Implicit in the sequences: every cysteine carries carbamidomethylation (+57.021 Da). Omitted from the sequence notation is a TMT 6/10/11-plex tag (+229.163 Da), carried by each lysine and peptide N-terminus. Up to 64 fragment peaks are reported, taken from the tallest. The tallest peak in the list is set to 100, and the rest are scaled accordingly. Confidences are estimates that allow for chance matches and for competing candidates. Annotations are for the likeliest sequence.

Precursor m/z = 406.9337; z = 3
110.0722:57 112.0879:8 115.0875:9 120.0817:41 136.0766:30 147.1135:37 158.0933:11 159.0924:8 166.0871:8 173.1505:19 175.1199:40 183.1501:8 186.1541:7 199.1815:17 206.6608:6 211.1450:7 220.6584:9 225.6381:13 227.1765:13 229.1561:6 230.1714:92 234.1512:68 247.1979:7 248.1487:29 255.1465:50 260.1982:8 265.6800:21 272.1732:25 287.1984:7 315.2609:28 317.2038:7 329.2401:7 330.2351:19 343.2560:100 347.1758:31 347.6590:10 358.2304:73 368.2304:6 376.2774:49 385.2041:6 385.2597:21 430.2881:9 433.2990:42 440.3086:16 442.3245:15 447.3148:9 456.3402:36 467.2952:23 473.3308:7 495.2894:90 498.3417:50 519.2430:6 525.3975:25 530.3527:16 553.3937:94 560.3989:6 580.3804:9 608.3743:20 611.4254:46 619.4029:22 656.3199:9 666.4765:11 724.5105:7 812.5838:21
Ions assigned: [(175.1199, "y1"), (272.1732, "y2"), (385.2597, "y3"), (498.3417, "y4"), (611.4254, "y5"), (724.5105, "y6"), (358.2304, "b1"), (495.2894, "b2"), (248.1487, "b2(2+)"), (608.3743, "b3"), (158.0933, "y1-17"), (255.1465, "y2-17"), (368.2304, "y3-17"), (330.2351, "a1"), (467.2952, "a2"), (580.3804, "a3"), (110.0722, "H immonium"), (112.0879, "R-17 immonium"), (230.1714, "cleaved tag")]
Peptide call: QHLLLLPR
Match probability: 0.99
Chemical formula: C54[13C]4H100N15[15N]O12; Precursor error: -1.5 ppm; Neutral mass: 1217.779 Da; Cleavage: one end was not made by the enzyme

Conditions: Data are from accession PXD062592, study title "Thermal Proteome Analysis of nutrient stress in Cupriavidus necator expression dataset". The sample was obtained from Cupriavidus necator H16. Conditions of this sample: strain: H16; material: cells. Cleavage enzyme: trypsin. MS instrument: Q Exactive. Where isotope peaks gave a fragment's charge, it was converted to its singly charged m/z.